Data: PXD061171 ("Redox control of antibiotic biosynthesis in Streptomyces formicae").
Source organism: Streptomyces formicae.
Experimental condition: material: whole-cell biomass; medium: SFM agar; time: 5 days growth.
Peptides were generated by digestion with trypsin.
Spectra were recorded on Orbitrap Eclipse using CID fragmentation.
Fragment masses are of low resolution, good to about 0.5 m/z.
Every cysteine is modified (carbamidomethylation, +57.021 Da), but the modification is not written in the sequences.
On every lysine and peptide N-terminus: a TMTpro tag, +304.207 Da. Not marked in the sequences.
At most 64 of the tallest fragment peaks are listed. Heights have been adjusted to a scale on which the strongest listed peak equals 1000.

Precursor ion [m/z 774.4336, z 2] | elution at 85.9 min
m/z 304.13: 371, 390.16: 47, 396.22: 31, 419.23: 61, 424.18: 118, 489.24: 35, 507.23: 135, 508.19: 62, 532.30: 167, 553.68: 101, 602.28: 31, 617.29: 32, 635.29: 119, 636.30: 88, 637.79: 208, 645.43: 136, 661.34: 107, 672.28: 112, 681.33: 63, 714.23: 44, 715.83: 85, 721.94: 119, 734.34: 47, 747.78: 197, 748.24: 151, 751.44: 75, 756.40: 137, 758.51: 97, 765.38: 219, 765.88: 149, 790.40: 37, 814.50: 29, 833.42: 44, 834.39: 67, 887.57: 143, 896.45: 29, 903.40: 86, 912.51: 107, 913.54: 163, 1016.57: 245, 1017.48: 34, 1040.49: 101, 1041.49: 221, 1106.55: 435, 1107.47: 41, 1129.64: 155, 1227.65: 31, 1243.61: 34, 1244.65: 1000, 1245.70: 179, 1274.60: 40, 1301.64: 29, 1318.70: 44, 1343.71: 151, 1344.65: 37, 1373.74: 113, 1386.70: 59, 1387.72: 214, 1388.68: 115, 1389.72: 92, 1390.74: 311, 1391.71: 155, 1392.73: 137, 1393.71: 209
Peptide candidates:
* NLLLEELDER	confident
PTMs: only the fixed ones; Formula: C61[13C]7H115N15[15N]2O23; Precursor error: -0.1 ppm; Explained intensity: 38%; Protein match: Putative transport associated protein (KY5_6823, A0A291QJE6); Position in protein: 65-74; Protein's organism: Streptomyces formicae; Precursor neutral mass: 1546.853 Da
Marked peaks: y_2 = 304.13; y_5 = 661.34; y_6 = 790.40; y_7 = 903.40; b_3 = 645.43; b_4 = 758.51; b_5 = 887.57; b_8 = 1244.65; b_9 = 1373.74; b_8-NH3 = 1227.65; a_3 = 617.29; y_4 or b_2 = 532.30; b_6 or y_8 = 1016.57; y_9 or b_7 = 1129.64; prec-H2O++ = 765.38; b_8 iso1 = 1245.70